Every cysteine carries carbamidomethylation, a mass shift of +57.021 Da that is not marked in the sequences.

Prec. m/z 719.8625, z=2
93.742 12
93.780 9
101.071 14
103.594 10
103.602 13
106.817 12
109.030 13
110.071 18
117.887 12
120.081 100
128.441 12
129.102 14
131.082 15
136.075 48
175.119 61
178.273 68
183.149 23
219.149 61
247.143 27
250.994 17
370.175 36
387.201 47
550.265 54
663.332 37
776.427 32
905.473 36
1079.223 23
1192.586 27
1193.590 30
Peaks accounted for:
| m/z | ion |
|---|---|
| 175.119 | y1 +R |
| 387.201 | y3 +PD |
| 550.265 | y4 +Y |
| 776.427 | y6 +LI |
| 905.473 | y7 +E |
| 1192.586 | y10 +SAE |
| 247.143 | b2 +VF |
| 370.175 | y3-NH3 |
| 219.149 | a2 |
| 120.081 | immonium F |
| 136.075 | immonium Y |
| 1193.590 | y10 M+1 |
Match: VFSAEELIYPDR (99%)
Modified residues: none
Calculated monoisotopic mass: 1437.7140 Da
Share of listed intensity explained: 63%
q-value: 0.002
Protein match: Procollagen-lysine,2-oxoglutarate 5-dioxygenase 1 (PLOD1, Q02809)
Protein's organism: Homo sapiens
Residues whose order the peaks leave open: V1-F2, S3-E5, P10-D11

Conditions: Taxon: Homo sapiens. Recorded for this sample: material: conditioned medium; strain: follower subpopulation. Digest: trypsin. Acquisition: HCD on Thermo Orbitrap Fusion Lumos Tribrid.